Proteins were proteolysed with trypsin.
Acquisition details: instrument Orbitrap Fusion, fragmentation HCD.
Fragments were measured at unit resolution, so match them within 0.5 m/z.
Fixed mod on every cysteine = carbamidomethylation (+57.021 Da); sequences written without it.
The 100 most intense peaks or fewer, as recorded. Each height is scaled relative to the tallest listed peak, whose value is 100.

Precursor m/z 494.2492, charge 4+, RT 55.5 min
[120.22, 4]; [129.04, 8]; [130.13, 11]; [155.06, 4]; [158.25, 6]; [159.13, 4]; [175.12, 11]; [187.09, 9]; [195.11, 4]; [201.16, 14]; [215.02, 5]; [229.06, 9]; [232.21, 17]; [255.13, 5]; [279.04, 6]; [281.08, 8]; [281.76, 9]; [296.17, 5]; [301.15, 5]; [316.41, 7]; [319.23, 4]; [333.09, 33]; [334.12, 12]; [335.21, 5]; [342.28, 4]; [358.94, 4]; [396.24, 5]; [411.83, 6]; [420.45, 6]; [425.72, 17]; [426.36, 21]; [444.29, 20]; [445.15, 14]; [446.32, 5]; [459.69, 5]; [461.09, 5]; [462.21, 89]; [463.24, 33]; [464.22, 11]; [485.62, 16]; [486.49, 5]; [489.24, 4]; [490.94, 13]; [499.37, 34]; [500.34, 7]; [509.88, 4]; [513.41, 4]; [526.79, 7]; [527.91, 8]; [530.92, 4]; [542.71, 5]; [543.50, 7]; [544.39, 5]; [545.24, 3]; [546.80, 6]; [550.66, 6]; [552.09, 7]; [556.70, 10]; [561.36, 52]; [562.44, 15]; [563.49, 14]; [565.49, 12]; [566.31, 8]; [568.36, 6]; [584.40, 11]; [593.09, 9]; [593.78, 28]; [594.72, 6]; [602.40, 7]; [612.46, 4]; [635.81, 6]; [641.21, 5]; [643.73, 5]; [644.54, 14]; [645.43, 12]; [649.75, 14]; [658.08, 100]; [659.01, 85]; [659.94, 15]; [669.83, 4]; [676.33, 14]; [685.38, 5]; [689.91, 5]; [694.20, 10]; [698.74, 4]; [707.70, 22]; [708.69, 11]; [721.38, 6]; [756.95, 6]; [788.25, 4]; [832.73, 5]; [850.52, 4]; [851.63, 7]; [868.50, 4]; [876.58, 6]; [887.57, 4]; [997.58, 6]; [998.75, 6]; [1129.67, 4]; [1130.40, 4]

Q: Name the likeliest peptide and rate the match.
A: KGDILGHEFMGEVVETGR
Conf.: 0.99

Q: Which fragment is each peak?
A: 175.12: y1 | 232.21: y2 | 281.08: y5^2+ | 301.15: b3 | 333.09: y3 | 425.72: b8^2+ | 444.29: y4-H2O | 462.21: y4 | 463.24: y4 13C | 489.24: y9^2+ | 499.37: b9^2+ | 561.36: y5 | 562.44: y5 13C | 584.40: b6 | 593.78: b11^2+ | 658.08: b12^2+ | 707.70: b13^2+ | 721.38: b7 | 756.95: b14^2+ | 850.52: b8 | 997.58: b9